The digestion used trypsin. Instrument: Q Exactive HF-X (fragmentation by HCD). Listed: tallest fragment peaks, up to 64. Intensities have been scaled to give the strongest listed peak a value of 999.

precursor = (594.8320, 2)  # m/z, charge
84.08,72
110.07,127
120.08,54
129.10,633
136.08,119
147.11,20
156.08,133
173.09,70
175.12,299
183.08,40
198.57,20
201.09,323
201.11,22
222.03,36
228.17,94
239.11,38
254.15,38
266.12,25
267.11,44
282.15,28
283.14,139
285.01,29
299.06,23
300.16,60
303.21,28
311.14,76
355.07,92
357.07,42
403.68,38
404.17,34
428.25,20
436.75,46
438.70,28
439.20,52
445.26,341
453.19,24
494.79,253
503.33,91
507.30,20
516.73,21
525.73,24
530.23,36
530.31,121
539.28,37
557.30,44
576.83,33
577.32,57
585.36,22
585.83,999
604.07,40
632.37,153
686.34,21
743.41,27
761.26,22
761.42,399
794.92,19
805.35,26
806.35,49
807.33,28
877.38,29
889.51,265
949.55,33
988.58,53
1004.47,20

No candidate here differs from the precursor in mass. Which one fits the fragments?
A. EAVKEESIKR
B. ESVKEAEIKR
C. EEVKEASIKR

Chosen: A (EAVKEESIKR).

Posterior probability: 0.99
Matched peaks: p-H2O^2 = 585.83 | y6 = 761.42 | y7^2 = 445.26 | b2 = 201.09 | y1 = 175.12 | y7 = 889.51 | y8^2 = 494.79 | y5 = 632.37 | y9^2 = 530.31 | internal VK = 228.17 | y4 = 503.33 | imm. K-NH3 = 84.08 | a2 = 173.09 | b3 = 300.16 | y8 = 988.58 | y7-NH3^2 = 436.75 | b5 = 557.30 | b2-H2O = 183.08 | b5-H2O = 539.28 | y2 = 303.21 | b3-H2O = 282.15 | y6-H2O = 743.41 | b6 = 686.34 | b4 = 428.25